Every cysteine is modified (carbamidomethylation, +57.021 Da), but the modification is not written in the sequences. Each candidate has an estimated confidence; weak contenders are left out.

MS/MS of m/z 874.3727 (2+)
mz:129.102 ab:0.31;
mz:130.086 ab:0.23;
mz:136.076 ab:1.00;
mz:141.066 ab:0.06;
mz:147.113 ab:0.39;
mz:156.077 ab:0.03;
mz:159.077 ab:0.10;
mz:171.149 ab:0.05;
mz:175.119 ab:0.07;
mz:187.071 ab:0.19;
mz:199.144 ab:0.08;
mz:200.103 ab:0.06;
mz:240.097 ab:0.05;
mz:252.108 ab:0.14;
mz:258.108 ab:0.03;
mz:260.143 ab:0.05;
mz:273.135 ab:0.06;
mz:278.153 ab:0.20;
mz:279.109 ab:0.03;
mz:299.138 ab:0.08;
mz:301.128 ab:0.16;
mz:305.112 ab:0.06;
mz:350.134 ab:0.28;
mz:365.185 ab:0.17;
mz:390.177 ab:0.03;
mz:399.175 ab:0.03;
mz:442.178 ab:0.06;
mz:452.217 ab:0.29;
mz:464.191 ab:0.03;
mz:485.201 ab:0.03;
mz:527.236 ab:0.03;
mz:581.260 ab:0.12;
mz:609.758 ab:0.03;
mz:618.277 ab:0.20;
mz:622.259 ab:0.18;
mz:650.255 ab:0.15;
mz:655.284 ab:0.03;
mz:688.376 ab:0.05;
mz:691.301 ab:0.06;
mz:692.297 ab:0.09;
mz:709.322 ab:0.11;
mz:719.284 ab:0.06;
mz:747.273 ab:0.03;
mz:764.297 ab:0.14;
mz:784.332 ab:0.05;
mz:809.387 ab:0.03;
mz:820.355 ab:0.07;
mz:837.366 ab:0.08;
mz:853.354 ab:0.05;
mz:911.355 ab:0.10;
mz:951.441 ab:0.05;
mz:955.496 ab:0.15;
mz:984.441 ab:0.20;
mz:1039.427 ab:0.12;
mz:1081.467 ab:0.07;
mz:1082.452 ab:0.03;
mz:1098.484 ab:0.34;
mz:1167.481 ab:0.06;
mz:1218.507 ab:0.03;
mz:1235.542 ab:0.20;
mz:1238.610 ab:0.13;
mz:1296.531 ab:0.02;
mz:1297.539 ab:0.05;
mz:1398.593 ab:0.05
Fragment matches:
| m/z | ion |
|---|---|
| 147.113 | y1 |
| 278.153 | y2 |
| 365.185 | y3 |
| 452.217 | y4 |
| 581.260 | y5 |
| 709.322 | y6 |
| 837.366 | y7 |
| 984.441 | y8 |
| 1098.484 | y9 |
| 1235.542 | y10 |
| 618.277 | y10^2 |
| 1398.593 | y11 |
| 187.071 | b2 |
| 350.134 | b3 |
| 650.255 | b5 |
| 764.297 | b6 |
| 911.355 | b7 |
| 1039.427 | b8 |
| 1167.481 | b9 |
| 1296.531 | b10 |
| 129.102 | y1-H2O |
| 130.086 | y1-NH3 |
| 260.143 | y2-H2O |
| 691.301 | y6-H2O |
| 820.355 | y7-NH3 |
| 1081.467 | y9-NH3 |
| 1218.507 | y10-NH3 |
| 609.758 | y10-NH3^2 |
| 747.273 | b6-NH3 |
| 159.077 | a2 |
| 622.259 | a5 |
| 240.097 | int QE-H2O |
| 252.108 | int HN |
| 258.108 | int QE |
| 273.135 | int YH-CO |
| 301.128 | int YH |
| 390.177 | int NFQ |
| 399.175 | int HNF |
| 464.191 | int YYH |
| 527.236 | int HNFQ |
| 136.076 | imm(Y) |
Rank 1: GEYYHNFQQESSMK
Confidence: 0.99
Modifications: none
Theoretical neutral mass: 1746.7308 Da
Explained intensity: 82%
Bond coverage: 12 of 13
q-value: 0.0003
Neutral mass: 1746.731 Da
Order taken from the database: G1-E2

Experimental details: Recorded for this sample: organism: human gut metagenome; material: feces. The sample was digested using trypsin. Tandem mass spectra were obtained on Q Exactive HF.